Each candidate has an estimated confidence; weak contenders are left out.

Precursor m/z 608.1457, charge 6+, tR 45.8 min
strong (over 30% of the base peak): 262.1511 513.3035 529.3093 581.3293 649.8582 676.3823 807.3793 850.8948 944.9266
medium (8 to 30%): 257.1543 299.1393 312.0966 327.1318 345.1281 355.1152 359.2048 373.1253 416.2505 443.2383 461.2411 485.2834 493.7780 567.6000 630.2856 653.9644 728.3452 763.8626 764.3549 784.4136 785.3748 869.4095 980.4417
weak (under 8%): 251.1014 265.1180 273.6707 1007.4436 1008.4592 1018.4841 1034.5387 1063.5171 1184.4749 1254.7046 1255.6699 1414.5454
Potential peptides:
1. RTGQPMIHIYLDKETGKPKGDATVSYEDPPTAK | toss-up, 60%
Assignments: 257.1543 is y5^2; 416.2505 is y4; 443.2383 is b4; 461.2411 is b8^2; 513.3035 is y5; 784.4136 is b7

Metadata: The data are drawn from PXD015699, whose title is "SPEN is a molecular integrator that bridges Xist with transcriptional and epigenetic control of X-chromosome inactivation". The sample comes from Mus musculus. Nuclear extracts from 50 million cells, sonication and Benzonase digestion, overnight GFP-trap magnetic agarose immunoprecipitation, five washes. Sample conditions: material: nuclear extract; extract: GFP-trap immunoprecipitate. Digestion enzyme: trypsin. How were the spectra acquired? On Q Exactive HF-X, using HCD.